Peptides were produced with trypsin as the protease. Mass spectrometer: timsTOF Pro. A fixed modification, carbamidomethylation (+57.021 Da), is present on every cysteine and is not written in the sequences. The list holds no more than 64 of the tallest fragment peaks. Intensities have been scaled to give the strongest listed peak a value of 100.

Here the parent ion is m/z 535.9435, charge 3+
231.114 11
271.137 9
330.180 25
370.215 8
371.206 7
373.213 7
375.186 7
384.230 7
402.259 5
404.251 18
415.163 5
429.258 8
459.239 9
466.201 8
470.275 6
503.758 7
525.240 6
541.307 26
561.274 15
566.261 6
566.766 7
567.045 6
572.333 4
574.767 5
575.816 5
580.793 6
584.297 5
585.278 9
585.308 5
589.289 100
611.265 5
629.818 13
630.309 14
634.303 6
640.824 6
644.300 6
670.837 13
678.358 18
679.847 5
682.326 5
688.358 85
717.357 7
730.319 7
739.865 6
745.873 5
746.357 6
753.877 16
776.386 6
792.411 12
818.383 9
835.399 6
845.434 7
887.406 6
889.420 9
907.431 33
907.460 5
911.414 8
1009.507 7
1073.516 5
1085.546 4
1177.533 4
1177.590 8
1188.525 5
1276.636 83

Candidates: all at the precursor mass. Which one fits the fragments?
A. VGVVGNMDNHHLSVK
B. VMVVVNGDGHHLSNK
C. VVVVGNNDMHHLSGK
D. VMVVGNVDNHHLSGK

D, peptide VMVVGNVDNHHLSGK.

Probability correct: 99%
Peak annotations:
b_2 231.114
b_3 330.180
y_4 404.251
b_4 429.258
y_13+++ 459.239
int VDNH 466.201
y_9++ 503.758
y_5 541.307
y_11++ 589.289
y_12-H2O++ 629.818
y_12-NH3++ 630.309
y_6 678.358
y_13-NH3++ 679.847
y_13++ 688.358
y_14++ 753.877
y_7 792.411
y_8-H2O 889.420
y_8 907.431
b_9-NH3 911.414
y_11 1177.590
y_12 1276.636